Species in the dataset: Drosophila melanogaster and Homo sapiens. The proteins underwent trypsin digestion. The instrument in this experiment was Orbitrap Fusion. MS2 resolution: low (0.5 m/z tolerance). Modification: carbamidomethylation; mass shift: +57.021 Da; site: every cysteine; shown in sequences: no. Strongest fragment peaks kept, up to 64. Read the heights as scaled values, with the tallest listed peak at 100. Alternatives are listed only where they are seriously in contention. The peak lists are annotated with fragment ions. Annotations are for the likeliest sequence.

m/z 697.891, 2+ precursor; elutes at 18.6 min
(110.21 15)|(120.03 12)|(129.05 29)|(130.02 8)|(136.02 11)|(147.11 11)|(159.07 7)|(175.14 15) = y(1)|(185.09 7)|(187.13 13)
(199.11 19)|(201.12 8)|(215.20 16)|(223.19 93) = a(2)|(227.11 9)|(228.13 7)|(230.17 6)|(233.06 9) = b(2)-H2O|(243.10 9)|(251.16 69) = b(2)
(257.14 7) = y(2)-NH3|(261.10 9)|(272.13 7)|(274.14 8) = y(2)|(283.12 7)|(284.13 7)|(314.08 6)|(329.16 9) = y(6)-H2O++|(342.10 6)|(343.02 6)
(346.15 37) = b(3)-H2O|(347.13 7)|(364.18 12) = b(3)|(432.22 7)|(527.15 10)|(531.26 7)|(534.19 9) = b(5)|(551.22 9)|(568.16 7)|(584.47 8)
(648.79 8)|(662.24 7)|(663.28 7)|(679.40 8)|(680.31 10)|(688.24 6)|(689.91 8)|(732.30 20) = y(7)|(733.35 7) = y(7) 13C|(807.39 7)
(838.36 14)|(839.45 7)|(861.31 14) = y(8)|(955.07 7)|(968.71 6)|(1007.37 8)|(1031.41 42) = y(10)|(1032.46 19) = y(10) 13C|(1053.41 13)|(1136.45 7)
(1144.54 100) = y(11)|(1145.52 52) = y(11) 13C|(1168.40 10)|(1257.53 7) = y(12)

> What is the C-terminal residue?
Arginine, R.

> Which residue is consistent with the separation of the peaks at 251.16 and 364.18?
A difference of 113.02 is observed; it matches leucine or isoleucine (L/I), residue mass 113.08.

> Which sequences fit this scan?
HILGLEGNTSVVR (prob. 99%)